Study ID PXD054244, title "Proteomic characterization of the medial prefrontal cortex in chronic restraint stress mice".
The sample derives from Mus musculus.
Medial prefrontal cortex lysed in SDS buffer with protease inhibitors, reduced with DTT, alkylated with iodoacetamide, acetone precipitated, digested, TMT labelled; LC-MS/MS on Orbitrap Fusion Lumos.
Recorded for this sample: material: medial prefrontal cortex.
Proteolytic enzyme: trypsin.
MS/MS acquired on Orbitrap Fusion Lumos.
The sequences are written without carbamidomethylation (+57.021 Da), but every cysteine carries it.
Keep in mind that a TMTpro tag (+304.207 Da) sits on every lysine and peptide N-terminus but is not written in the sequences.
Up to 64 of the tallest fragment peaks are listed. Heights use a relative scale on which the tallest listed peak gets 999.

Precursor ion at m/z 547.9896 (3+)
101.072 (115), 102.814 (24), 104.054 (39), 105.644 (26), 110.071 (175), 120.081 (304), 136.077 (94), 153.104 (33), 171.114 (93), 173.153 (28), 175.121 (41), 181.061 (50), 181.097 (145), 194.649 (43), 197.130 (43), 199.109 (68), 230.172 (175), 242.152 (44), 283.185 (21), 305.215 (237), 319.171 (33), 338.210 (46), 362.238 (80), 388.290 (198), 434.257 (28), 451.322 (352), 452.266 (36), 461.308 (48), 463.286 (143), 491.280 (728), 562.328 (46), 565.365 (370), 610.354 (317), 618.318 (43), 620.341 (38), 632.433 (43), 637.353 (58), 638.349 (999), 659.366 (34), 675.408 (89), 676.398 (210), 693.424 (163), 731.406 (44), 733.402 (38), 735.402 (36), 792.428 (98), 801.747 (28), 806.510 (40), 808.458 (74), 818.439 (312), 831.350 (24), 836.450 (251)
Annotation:
101.07 Imm-Q
120.08 Imm-F
171.11 int PT-CO
181.10 int PT-H2O
199.11 int PT
242.15 int LQ
283.19 y2++
305.22 tag ion
362.24 b1
451.32 y1
463.29 a2
491.28 b2
565.37 y2
610.35 a3
620.34 b3-H2O
638.35 b3
676.40 y3-NH3
693.42 y3
735.40 b4
806.51 y4
808.46 a5
818.44 b5-H2O
836.45 b5
Call: GEFPTLQNK
Estimated confidence: very high, 99%
Other contenders: -
Mods: only the fixed ones
Chemical formula: C62[13C]14H122N14[15N]4O21
Monoisotopic mass: 1640.9383 Da
Error: +5.3 ppm
Cleavages seen: 8 of 8